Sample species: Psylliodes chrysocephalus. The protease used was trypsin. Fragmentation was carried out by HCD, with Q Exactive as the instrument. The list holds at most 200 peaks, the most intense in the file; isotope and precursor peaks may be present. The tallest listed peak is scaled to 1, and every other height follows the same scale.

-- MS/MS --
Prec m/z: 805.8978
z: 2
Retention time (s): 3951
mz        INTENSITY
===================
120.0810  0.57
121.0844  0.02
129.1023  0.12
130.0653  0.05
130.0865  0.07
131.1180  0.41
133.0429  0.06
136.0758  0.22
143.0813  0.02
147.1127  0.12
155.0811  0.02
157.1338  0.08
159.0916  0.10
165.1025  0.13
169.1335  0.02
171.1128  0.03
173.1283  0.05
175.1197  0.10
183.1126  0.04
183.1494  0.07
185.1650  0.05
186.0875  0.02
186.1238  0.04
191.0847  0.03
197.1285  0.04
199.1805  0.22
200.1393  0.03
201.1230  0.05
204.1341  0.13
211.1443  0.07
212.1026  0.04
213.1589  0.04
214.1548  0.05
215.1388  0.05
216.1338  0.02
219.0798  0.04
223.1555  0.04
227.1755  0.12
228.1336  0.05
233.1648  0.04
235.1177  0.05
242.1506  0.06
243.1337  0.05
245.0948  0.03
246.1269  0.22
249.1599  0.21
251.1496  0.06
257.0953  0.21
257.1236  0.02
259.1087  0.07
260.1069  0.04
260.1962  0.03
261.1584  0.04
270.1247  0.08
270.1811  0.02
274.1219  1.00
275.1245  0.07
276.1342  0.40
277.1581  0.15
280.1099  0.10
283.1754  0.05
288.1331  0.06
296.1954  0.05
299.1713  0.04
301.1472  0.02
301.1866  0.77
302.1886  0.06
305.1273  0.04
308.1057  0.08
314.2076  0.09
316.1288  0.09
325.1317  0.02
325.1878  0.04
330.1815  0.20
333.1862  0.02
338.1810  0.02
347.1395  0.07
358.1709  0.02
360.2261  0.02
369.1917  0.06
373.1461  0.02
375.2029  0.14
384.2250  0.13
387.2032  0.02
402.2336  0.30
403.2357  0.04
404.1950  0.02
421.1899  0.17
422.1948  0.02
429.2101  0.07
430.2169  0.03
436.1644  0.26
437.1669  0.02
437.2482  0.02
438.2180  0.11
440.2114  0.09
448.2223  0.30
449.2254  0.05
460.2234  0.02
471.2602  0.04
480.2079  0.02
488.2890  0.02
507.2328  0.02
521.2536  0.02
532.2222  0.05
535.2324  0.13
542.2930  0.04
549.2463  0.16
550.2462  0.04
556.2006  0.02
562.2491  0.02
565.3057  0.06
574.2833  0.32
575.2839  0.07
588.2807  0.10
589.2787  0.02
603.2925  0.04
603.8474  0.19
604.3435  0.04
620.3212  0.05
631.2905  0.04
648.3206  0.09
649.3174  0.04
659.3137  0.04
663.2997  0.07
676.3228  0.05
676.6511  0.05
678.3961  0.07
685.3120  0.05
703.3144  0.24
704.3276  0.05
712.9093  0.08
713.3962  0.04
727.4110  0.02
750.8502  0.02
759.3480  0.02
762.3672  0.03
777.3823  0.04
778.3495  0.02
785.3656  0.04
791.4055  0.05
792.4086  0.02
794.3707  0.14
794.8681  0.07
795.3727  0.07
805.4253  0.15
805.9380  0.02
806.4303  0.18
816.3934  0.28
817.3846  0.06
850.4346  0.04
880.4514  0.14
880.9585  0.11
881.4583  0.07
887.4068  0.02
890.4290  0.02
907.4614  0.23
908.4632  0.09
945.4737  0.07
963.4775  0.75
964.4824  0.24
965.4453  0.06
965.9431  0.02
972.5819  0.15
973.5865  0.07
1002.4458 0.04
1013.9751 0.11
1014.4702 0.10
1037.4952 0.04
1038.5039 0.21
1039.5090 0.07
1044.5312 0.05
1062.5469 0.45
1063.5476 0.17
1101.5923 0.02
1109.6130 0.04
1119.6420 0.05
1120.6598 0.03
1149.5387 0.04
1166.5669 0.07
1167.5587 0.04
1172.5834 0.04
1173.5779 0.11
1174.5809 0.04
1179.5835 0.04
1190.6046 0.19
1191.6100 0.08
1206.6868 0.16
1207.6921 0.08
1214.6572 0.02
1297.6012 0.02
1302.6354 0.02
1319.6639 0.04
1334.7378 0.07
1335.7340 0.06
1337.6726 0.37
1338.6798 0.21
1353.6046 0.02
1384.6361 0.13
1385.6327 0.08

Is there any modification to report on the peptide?
Yes. Modification list: carbamidomethylation on C2.

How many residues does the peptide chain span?
14 amino acid residues.

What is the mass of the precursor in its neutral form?
A neutral mass of 1609.781 Da follows from (m/z − 1.00728) × 2.

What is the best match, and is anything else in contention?
LC(cam)FQVFLEGDTPGK
Probability correct: 0.99

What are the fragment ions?
imm(F) = 120.0810 | imm(F) isotope = 121.0844 | y1-H2O = 129.1023 | y1-NH3 = 130.0865 | imm(C(cam)) = 133.0429 | y1 = 147.1127 | internal PG = 155.0811 | y2-H2O = 186.1238 | internal QV-CO = 200.1393 | y2 = 204.1341 | internal LE-CO = 215.1388 | internal QV = 228.1336 | internal FL-CO = 233.1648 | internal LE = 243.1337 | a2 = 246.1269 | internal FL = 261.1584 | b2 = 274.1219 | b2 isotope = 275.1245 | internal FQ = 276.1342 | internal C(cam)F-CO = 280.1099 | y3-H2O = 283.1754 | y3 = 301.1866 | y3 isotope = 302.1886 | internal C(cam)F = 308.1057 | internal VFL = 360.2261 | internal FQV = 375.2029 | y4-H2O = 384.2250 | y4 = 402.2336 | y4 isotope = 403.2357 | b3 = 421.1899 | b3 isotope = 422.1948 | internal C(cam)FQ = 436.1644 | internal C(cam)FQ isotope = 437.1669 | internal QVFL = 488.2890 | a4 = 521.2536 | b4-NH3 = 532.2222 | internal C(cam)FQV = 535.2324 | b4 = 549.2463 | b4 isotope = 550.2462 | y6 = 574.2833 | y6 isotope = 575.2839 | a5 = 620.3212 | b5-NH3 = 631.2905 | b5 = 648.3206 | y7-H2O = 685.3120 | b6-H2O = 777.3823 | y9-H2O = 945.4737 | y9 = 963.4775 | y9 isotope = 964.4824 | y10-H2O = 1044.5312 | y10 = 1062.5469 | y10 isotope = 1063.5476 | y11-H2O = 1172.5834 | y11-NH3 = 1173.5779 | y11-NH3 isotope = 1174.5809 | y11 = 1190.6046 | y11 isotope = 1191.6100 | y12-H2O = 1319.6639 | y12 = 1337.6726 | y12 isotope = 1338.6798

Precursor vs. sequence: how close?
The deviation from the calculated m/z of 805.8978 is 0.0 ppm.

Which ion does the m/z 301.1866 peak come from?
The ion at m/z 301.1866 is y3, corresponding to the last 3 residues (PGK), charge 1+.